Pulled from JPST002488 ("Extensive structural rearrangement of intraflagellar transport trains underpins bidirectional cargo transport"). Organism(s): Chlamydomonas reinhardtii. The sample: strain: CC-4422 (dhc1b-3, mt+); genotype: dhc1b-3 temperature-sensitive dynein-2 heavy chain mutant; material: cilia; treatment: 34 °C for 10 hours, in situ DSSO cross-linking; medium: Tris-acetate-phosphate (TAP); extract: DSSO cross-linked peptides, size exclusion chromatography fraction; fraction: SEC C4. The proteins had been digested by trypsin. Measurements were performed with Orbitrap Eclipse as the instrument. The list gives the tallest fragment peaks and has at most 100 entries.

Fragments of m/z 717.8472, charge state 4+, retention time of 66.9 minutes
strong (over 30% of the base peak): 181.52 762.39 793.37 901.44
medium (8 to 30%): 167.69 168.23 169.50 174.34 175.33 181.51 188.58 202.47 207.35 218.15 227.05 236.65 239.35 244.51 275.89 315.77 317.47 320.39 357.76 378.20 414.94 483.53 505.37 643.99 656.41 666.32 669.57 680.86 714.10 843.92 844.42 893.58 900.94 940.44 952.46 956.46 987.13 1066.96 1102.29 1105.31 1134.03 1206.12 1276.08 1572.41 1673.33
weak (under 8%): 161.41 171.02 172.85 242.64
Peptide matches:
1. YKVDTDAFQNYYLAAHYLTC[Carbamidomethyl]AAAAK (prob. 90%)
Formula: C131H190N32O39S
Calculated mass: 2867.3589 Da
Precursor error: +0.3 ppm
Backbone bonds with an ion: 7 of 24
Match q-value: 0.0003
From protein: Intraflagellar transport protein 172 (IFT172, Q5DM57)
Protein positions: 1536-1560
Species: Chlamydomonas reinhardtii
Residues the ladder does not order: Y1-A7, L13-A23, A24-K25
What each peak is: y2 218.15, y13^2 680.86, y14^2 762.39, y15^2 843.92, y16^2 900.94, b7 793.37, b8 940.44, y17-17^2 956.46, y15^2 13C 844.42, y16^2 13C 901.44